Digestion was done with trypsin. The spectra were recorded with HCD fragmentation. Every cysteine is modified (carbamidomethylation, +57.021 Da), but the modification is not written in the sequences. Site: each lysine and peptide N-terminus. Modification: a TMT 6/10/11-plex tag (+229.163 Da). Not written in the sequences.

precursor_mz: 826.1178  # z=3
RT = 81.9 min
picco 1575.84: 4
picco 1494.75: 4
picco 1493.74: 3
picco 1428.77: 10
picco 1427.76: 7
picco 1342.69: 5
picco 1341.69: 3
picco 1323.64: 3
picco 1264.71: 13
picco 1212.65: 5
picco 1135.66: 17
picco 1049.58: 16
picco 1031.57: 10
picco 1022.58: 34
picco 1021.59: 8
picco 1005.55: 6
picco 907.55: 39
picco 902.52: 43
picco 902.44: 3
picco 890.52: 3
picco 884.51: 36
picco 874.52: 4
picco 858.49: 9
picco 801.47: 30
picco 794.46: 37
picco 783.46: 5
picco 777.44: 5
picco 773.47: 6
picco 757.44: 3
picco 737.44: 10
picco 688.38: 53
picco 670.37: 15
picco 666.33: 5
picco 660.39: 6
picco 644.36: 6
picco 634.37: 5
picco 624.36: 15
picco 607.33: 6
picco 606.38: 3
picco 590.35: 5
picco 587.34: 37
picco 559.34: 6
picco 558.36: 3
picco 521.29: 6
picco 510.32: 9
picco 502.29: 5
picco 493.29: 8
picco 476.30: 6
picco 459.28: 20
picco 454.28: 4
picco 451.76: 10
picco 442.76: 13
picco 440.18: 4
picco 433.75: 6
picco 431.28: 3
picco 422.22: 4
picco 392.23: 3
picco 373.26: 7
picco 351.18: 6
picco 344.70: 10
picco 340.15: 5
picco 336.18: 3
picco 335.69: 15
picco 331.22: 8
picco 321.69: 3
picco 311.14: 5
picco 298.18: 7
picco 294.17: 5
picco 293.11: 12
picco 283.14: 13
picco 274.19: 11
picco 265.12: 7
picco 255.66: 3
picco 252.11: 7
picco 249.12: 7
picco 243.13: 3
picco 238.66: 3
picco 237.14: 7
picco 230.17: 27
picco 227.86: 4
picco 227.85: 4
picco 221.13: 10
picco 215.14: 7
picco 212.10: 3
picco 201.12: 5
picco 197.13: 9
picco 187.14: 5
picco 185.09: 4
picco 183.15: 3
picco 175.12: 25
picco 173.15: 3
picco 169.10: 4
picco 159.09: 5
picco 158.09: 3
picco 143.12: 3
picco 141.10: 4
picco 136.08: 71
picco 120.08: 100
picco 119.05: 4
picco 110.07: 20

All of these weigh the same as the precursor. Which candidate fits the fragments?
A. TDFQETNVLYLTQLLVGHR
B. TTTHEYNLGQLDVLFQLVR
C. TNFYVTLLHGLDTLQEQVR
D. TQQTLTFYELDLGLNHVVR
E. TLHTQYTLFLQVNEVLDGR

Best fit: D
Count the b and y ions that match: 2 for A, 5 for B, 4 for C, 23 for D and 2 for E.

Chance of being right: 0.99
Interpreted peaks:
y1 +R 175.12
y2 +V 274.19
y3 +V 373.26
y4 +H 510.32
y4²⁺ 255.66
y5 +N 624.36
y6 +L 737.44
y7 +G 794.46
y8 +L 907.55
y8²⁺ 454.28
y9 +D 1022.58
y10 +L 1135.66
y11 +E 1264.71
y12 +Y 1427.76
b1 +T 331.22
b2 +Q 459.28
b3 +Q 587.34
b4 +T 688.38
b5 +L 801.47
b6 +T 902.52
b7 +F 1049.58
b8 +Y 1212.65
b9 +E 1341.69
y1-NH3 158.09
y4-NH3 493.29
y5-NH3 607.33
y7-NH3 777.44
y8-NH3 890.52
y9-NH3 1005.55
b4-H2O 670.37
b5-H2O 783.46
b6-H2O 884.51
b7-H2O 1031.57
a2 431.28
a3 559.34
a4 660.39
a5 773.47
a6 874.52
a7 1021.59
internal-TL-CO 187.14
internal-TL-H2O 197.13
internal-TL 215.14
internal-TF-CO 221.13
internal-HV 237.14
internal-EL 243.13
internal-TF 249.12
internal-NH 252.11
internal-YE-CO 265.12
internal-FY-CO 283.14
internal-YE 293.11
internal-FY 311.14
internal-NHV 351.18
internal-GLNH 422.22
internal-FYE 440.18
imm H 110.07
imm F 120.08
imm Y 136.08
whole tag 230.17
y12 M+1 1428.77